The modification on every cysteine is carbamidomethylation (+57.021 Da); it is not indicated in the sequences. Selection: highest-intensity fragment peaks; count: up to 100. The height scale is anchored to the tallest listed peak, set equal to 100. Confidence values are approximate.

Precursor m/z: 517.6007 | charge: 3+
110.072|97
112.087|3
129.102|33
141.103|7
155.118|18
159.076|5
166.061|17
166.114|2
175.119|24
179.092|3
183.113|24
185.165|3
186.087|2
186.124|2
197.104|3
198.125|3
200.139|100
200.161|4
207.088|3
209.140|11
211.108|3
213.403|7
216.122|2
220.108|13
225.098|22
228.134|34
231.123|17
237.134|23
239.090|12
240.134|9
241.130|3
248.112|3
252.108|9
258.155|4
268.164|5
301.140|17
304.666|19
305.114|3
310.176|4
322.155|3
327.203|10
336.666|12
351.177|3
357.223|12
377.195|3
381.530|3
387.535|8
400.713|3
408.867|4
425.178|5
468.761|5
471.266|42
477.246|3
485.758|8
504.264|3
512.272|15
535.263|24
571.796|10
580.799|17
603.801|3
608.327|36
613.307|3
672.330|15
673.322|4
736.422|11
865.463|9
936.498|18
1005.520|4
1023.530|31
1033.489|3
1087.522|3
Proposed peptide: NLVHSAEKHNVM[+15.9949]R [very strong]
PTMs: oxidation on M12 | Molecular formula: C64H107N23O20S | Theoretical neutral mass: 1549.7783 Da | Error: +1.2 ppm | Explained intensity: 59% | Bond coverage: 8 of 12 | Protein match: 3-isopropylmalate dehydrogenase (leuB, A0A1I7NSU4) | Residues: 187-199 | Precursor neutral mass: 1549.780 Da
Matched peaks: 175.119 [y1], 322.155 [y2], 535.263 [y4], 672.330 [y5], 336.666 [y5^2], 400.713 [y6^2], 1087.522 [y9], 408.867 [y10^3], 228.134 [b2], 327.203 [b3], 258.155 [y2-64], 357.223 [y3-64], 471.266 [y4-64], 608.327 [y5-64], 304.666 [y5-64^2], 736.422 [y6-64], 865.463 [y7-64], 936.498 [y8-64], 1023.530 [y9-64], 211.108 [b2-17], 310.176 [b3-17], 200.139 [a2], 351.177 [internal-HNV], 425.178 [internal-HSAE], 110.072 [imm(H)], 112.087 [imm(R-17)]

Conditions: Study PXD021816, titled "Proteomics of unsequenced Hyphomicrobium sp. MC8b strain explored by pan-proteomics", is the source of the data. Organism: Hyphomicrobium sp. MC8b. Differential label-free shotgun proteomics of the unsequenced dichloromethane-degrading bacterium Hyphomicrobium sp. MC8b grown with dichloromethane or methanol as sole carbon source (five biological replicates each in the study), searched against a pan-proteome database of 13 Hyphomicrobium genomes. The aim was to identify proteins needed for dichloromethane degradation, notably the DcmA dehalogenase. Sample conditions: strain: MC8b; material: cells; medium: mineral minimal medium; time: exponential phase; genome: PRJEB40967. Digestion of the proteins employed trypsin. What were the spectra measured on? Q Exactive HF.